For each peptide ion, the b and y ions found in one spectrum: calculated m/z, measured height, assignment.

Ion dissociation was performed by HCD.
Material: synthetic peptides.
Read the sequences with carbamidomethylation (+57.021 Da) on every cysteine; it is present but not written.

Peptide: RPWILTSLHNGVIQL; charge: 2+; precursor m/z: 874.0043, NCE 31
254.161	2	b2
260.160	6	y2
373.245	3	y3
440.240	1	b3
552.819	19	b9++
553.325	4	b4
609.841	32	b10++
638.352	100	b11++
643.377	2	y6
666.409	3	b5
687.886	71	b12++
744.428	28	b13++
767.456	4	b6
780.436	3	y7
808.457	22	b14++
854.488	5	b7
967.572	23	b8
1104.631	14	b9
1194.684	1	y11
1218.674	4	b10
1275.696	2	b11
1374.764	5	b12
1487.848	4	b13

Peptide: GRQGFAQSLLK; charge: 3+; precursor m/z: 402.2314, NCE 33
147.113	100	y1
214.130	32	b2
260.197	85	y2
342.188	26	b3
373.281	29	y3
399.210	87	b4
460.313	75	y4
546.278	98	b5
588.372	35	y5
617.315	49	b6
659.409	47	y6

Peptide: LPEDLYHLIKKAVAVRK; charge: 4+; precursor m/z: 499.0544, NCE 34
147.113	5	y1
211.144	6	b2
237.163	1	y4++
286.698	4	y5++
303.214	2	y2
322.216	5	y6++
340.187	1	b3
375.933	2	y10+++
386.264	12	y7++
402.282	8	y3
408.233	1	b10+++
421.619	8	y11+++
434.714	13	b7++
450.311	16	y8++
455.214	10	b4
473.319	32	y4
475.973	3	y12+++
491.256	3	b8++
506.853	12	y9++
513.668	6	y13+++
552.010	14	y14+++
563.395	18	y10++
568.298	1	b5
572.388	22	y5
595.024	22	y15+++
627.375	100	y16+++
631.925	18	y11++
643.425	38	y6
713.456	13	y12++
731.361	1	b6
769.998	7	y13++
771.520	17	y7
827.512	22	y14++
868.420	6	b7
892.033	18	y15++
899.615	7	y8
981.504	5	b8
1012.699	4	y9
1125.783	1	y10
1262.842	1	y11

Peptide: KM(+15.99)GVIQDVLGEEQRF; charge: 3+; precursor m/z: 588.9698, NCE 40
166.086	15	y1
273.159	1	b5++
276.138	10	b2
322.187	10	y2
337.189	4	b6++
394.702	7	b7++
432.228	37	b4
450.246	35	y3
545.312	34	b5
579.289	25	y4
673.370	6	b6
708.331	13	y5
765.353	100	y6
788.397	48	b7
878.437	48	y7
887.466	10	b8
977.505	4	y8
1092.532	4	y9

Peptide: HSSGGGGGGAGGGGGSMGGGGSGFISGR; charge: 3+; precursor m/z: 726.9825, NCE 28
175.119	8	y1
225.098	6	b2
232.140	10	y2
319.172	31	y3
327.633	4	b9++
363.152	5	b10++
391.662	5	b11++
420.173	11	b12++
426.173	3	b5
432.257	17	y4
447.725	5	y10++
448.684	11	b13++
476.236	11	y11++
477.195	15	b14++
483.195	5	b6
505.705	11	b15++
540.216	35	b7
541.756	6	y12++
549.221	17	b16++
579.325	7	y5
597.238	7	b8
636.346	20	y6
654.259	10	b9
699.315	10	y17++
723.378	12	y7
725.296	21	b10
763.344	11	y19++
780.400	18	y8
782.318	15	b11
837.421	26	y9
894.443	40	y10
951.464	100	y11
1010.403	13	b15
1082.505	23	y12
1097.436	22	b16

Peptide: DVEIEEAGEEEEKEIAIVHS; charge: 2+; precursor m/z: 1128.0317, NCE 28
215.103	22	b2
243.109	100	y2
342.177	45	y3
344.145	75	b3
455.261	13	y4
457.229	25	b4
526.298	17	y5
586.272	18	b5
639.382	8	y6
715.314	19	b6
768.425	7	y7
770.878	6	y14++
786.352	13	b7
808.844	14	b14++
835.399	13	y15++
843.373	8	b8
865.386	5	b15++
896.520	7	y8
899.921	10	y16++
900.905	14	b16++
956.463	15	y17++
957.447	8	b17++
972.416	6	b9
1020.984	15	y18++
1070.518	4	y19++
1075.510	17	b19++
1154.605	7	y10
1283.648	9	y11
1469.712	17	y13

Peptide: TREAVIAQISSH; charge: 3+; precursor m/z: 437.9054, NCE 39
156.077	100	y1
194.103	1	b3++
222.116	1	y4++
229.622	1	b4++
243.109	36	y2
258.156	6	b2
279.156	1	b5++
286.145	1	y5++
330.141	42	y3
387.199	14	b3
443.225	15	y4
458.236	46	b4
557.304	75	b5
571.283	2	y5
670.388	18	b6
741.425	4	b7
869.484	2	b8

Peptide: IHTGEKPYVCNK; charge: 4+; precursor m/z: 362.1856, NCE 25
147.113	14	y1
211.097	6	y3++
251.150	41	b2
255.141	2	b7+++
261.156	14	y2
352.198	7	b3
382.208	8	b7++
390.689	4	y6++
409.219	6	b4
421.186	100	y3
454.737	31	y7++
463.740	78	b8++
513.274	10	b9++
520.255	12	y4
538.262	9	b5
593.290	4	b10++
598.292	5	y10++
666.357	9	b6
683.318	7	y5
780.371	7	y6

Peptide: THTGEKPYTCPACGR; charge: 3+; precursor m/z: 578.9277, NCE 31
239.114	100	b2
280.634	14	y5++
340.162	17	b3
360.649	3	y6++
392.171	3	y3
463.208	9	y4
526.226	4	b5
541.231	13	y9++
560.261	84	y5
605.279	17	y10++
654.321	4	b6
698.311	20	y12++
720.292	30	y6
748.835	78	y13++
821.339	28	y7
984.403	10	y8
1081.455	76	y9

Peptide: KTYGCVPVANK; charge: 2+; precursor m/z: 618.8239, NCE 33
147.113	18	y1
230.150	10	b2
261.156	33	y2
305.636	1	b5++
332.193	36	y3
355.171	2	b6++
393.213	3	b3
394.210	1	y7++
403.697	7	b7++
431.261	4	y4
450.235	2	b4
453.231	1	b8++
528.314	100	y5
545.771	1	b10++
610.265	8	b5
627.382	11	y6
709.334	47	b6
787.413	6	y7
806.387	4	b7
844.435	28	y8
905.455	17	b8
976.492	12	b9
1007.498	36	y9
1090.535	7	b10
1108.546	25	y10

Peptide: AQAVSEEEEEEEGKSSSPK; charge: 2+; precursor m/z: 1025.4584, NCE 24
200.103	33	b2
244.166	44	y2
271.140	90	b3
331.198	24	y3
370.208	22	b4
418.230	15	y4
457.241	13	b5
505.262	39	y5
690.378	37	y7
715.326	14	b7
797.342	11	y14++
819.421	30	y8
840.858	44	y15++
844.368	16	b8
890.392	51	y16++
925.911	100	y17++
948.463	21	y9
973.411	13	b9
1077.506	32	y10
1206.548	29	y11
1231.496	18	b11
1335.591	31	y12
1360.539	13	b12
1464.634	36	y13
1593.676	25	y14
1680.708	84	y15
1719.719	11	b16
1779.777	16	y16
1806.751	21	b17
1850.814	12	y17

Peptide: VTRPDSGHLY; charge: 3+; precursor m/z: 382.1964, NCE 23
179.116	1	b3++
182.081	2	y1
201.123	1	b2
285.156	1	b5++
288.642	1	y5++
295.165	4	y2
328.672	1	b6++
357.224	1	b3
394.682	1	y7++
425.712	5	b8++
432.224	1	y3
472.733	11	y8++
482.254	1	b9++
489.246	1	y4
523.257	100	y9++
569.304	1	b5
576.278	2	y5
691.305	1	y6
713.358	1	b7
788.357	1	y7
850.417	1	b8